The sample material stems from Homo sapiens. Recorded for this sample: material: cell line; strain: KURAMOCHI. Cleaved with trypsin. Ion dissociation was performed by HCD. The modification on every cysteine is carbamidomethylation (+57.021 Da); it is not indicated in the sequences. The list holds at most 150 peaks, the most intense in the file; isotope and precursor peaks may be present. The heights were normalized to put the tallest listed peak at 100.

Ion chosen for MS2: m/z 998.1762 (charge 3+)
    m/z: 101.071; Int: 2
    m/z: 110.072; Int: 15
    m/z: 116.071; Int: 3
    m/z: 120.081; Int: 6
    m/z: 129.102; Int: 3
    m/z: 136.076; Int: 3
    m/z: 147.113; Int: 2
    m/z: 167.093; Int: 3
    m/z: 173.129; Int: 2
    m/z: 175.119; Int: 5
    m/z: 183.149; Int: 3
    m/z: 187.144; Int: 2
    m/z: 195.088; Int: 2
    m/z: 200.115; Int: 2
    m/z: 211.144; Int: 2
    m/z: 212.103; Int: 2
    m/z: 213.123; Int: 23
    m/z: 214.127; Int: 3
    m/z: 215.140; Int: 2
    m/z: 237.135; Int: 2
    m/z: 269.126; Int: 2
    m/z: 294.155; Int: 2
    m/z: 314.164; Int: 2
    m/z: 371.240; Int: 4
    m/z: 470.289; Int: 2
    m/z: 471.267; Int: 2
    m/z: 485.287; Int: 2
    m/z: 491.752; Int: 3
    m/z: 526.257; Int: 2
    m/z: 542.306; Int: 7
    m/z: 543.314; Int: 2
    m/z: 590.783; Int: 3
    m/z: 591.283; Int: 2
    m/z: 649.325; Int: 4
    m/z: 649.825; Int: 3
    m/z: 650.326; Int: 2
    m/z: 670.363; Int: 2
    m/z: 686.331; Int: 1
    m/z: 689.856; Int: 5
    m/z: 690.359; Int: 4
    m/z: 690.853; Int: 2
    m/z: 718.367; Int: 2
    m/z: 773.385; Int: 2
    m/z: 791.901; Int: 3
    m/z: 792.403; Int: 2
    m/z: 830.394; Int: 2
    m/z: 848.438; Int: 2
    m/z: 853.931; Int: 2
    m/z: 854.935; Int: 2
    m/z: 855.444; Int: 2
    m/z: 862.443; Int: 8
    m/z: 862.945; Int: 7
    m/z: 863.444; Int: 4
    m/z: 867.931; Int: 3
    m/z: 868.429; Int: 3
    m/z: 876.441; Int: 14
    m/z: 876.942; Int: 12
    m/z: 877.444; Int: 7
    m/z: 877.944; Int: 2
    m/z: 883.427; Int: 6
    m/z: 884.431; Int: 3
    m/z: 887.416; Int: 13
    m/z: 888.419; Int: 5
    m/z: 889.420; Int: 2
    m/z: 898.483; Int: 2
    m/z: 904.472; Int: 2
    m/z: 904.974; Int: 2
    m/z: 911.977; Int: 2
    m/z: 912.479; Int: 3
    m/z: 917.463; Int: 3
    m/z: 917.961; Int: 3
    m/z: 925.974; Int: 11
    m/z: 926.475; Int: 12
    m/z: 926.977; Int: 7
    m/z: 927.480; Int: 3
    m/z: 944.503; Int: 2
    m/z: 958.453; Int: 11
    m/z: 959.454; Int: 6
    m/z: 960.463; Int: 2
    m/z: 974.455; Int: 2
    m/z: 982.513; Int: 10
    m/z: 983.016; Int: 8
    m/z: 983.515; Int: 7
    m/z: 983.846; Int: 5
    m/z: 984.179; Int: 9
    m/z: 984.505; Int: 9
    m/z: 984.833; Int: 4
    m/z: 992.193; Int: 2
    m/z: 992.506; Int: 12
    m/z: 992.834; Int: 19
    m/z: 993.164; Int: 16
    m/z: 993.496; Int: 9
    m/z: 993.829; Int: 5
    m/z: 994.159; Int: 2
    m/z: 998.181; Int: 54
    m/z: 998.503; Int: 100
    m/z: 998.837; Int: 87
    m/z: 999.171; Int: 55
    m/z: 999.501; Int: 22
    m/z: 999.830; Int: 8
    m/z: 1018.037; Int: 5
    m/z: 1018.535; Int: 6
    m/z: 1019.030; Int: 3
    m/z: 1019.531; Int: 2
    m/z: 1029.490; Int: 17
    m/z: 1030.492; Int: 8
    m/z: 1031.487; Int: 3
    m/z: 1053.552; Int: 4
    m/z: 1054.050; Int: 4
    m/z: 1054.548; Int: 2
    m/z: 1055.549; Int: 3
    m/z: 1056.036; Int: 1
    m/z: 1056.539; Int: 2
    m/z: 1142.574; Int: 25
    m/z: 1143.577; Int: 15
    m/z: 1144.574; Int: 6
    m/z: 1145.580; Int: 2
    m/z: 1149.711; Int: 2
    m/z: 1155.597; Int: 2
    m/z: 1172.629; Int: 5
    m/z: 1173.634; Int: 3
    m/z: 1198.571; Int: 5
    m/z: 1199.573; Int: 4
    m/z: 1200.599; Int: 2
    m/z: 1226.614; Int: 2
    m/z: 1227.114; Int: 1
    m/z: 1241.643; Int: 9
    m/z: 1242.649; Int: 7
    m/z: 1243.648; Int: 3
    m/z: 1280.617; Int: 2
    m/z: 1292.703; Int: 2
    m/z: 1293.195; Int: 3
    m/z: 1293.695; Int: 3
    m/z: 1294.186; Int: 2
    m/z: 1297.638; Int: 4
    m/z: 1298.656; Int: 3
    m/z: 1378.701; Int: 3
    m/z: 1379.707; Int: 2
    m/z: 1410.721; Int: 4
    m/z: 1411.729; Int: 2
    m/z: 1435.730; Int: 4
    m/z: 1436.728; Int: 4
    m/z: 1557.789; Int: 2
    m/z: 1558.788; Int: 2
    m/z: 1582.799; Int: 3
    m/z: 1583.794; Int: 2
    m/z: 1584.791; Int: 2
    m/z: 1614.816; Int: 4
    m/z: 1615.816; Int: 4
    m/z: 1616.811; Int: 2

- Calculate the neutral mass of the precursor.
  M = (m/z − 1.00728) × 3 = 2991.507 Da.

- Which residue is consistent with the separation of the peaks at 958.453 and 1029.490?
  The step is 71.037; alanine (A) has residue mass 71.037 and matches it.

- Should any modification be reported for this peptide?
  Yes. Modification entry: carbamylation on the N-terminus.

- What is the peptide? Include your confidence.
  [Carbamyl]-RATVAPEDVSEVIFGHVLAAGCGQNPVR - 0.99

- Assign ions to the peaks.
  101.071 = immonium Q | 110.072 = immonium H | 120.081 = immonium F | 167.093 = internal-GH-CO | 175.119 = y1 | 195.088 = internal-GH | 200.115 = b1 | 212.103 = internal-NP | 237.135 = internal-HV | 294.155 = internal-GHV | 371.240 = y3 | 471.267 = b4 | 485.287 = y4 | 491.752 = b9²⁺ | 526.257 = b10-H2O²⁺ | 542.306 = b5 | 543.314 = b5 isotope | 590.783 = b11-H2O²⁺ | 591.283 = b11-H2O²⁺ isotope | 649.325 = b12²⁺ | 649.825 = b12²⁺ isotope | 650.326 = b12²⁺ 2nd isotope | 670.363 = y6 | 689.856 = y13²⁺ | 690.359 = y13²⁺ isotope | 718.367 = y14²⁺ | 791.901 = y15²⁺ | 792.403 = y15²⁺ isotope | 830.394 = y7 | 848.438 = y16²⁺ | 867.931 = b16-NH3²⁺ | 868.429 = b16-NH3²⁺ isotope | 876.441 = b16²⁺ | 876.942 = b16²⁺ isotope | 877.444 = b16²⁺ 2nd isotope | 877.944 = b16²⁺ 3rd isotope | 883.427 = b8 | 884.431 = b8 isotope | 887.416 = y8 | 888.419 = y8 isotope | 889.420 = y8 2nd isotope | 917.463 = b17-NH3²⁺ | 917.961 = b17-NH3²⁺ isotope | 925.974 = b17²⁺ | 926.475 = b17²⁺ isotope | 926.977 = b17²⁺ 2nd isotope | 927.480 = b17²⁺ 3rd isotope | 958.453 = y9 | 959.454 = y9 isotope | 960.463 = y9 2nd isotope | 992.506 = precursor-NH3³⁺ | 992.834 = precursor-NH3³⁺ isotope | 993.164 = precursor-NH3³⁺ 2nd isotope | 993.496 = precursor-NH3³⁺ 3rd isotope | 998.181 = precursor³⁺ | 1018.037 = b19²⁺ | 1018.535 = b19²⁺ isotope | 1019.030 = b19²⁺ 2nd isotope | 1019.531 = b19²⁺ 3rd isotope | 1029.490 = y10 | 1030.492 = y10 isotope | 1031.487 = y10 2nd isotope | 1053.552 = b20²⁺ | 1054.050 = b20²⁺ isotope | 1054.548 = b20²⁺ 2nd isotope | 1055.549 = y20²⁺ | 1142.574 = y11 | 1143.577 = y11 isotope | 1144.574 = y11 2nd isotope | 1145.580 = y11 3rd isotope | 1198.571 = b11 | 1199.573 = b11 isotope | 1241.643 = y12 | 1242.649 = y12 isotope | 1243.648 = y12 2nd isotope | 1280.617 = b12-NH3 | 1297.638 = b12 | 1378.701 = y13 | 1379.707 = y13 isotope | 1410.721 = b13 | 1411.729 = b13 isotope | 1435.730 = y14 | 1436.728 = y14 isotope | 1557.789 = b14 | 1558.788 = b14 isotope | 1582.799 = y15 | 1583.794 = y15 isotope | 1584.791 = y15 2nd isotope | 1614.816 = b15 | 1615.816 = b15 isotope | 1616.811 = b15 2nd isotope

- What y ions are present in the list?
  y1, y3, y4, y6, y7, y8, y9, y10, y11, y12, y13, y14, y15, y16 and y20.